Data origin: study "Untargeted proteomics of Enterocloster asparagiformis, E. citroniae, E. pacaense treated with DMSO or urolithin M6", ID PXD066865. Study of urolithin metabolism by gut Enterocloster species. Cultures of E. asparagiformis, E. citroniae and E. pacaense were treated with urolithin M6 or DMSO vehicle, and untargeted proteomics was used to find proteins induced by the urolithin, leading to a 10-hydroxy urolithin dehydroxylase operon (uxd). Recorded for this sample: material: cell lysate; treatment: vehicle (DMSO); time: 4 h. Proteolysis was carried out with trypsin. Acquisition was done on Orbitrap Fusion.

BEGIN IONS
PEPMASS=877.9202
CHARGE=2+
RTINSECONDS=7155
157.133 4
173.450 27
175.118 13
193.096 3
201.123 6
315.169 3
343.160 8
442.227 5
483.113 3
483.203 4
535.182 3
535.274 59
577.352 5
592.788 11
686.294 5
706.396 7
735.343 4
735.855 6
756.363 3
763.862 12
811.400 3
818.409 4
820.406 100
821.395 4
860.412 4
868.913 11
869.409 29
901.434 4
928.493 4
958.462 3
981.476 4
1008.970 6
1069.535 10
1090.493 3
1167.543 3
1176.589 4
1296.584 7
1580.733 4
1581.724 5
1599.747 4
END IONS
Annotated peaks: 175.118 [y1 +R]; 577.352 [y4 +VFR]; 706.396 [y5 +E]; 1069.535 [y8 +AYE]; 535.274 [y8^2+]; 592.788 [y9^2+ +D]; 735.343 [y12^2+ +GVE]; 763.862 [y13^2+ +G]; 820.406 [y14^2+ +L]; 343.160 [b4]; 442.227 [b5 +V]; 686.294 [b7 +ED]; 1580.733 [b14]; 818.409 [y6-17]; 981.476 [y7-17]; 1167.543 [y9-17]; 1296.584 [y10-17]; 811.400 [y14-18^2+]; 201.123 [a2]; 868.913 [parent-18^2+]; 869.409 [parent-17^2+]; 1581.724 [b14 isotope]
Proposed peptides:
#1 DLGGVEDAYEEVFRR: secure
PTMs: none
Chemical formula: C76H115N21O27
Theoretical neutral mass: 1753.8271 Da
Precursor mass error: -0.7 ppm
Share of listed intensity explained: 77%
Backbone bonds with an ion: 10 of 14
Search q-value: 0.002
Source protein: Phosphoribosylaminoimidazole-succinocarboxamide synthase (purC, C0D115)
Protein positions: 228-242
Taxon: [Clostridium] asparagiforme
Precursor neutral mass: 1753.826 Da
Stretches of unproven order: A8-E10, V12-R14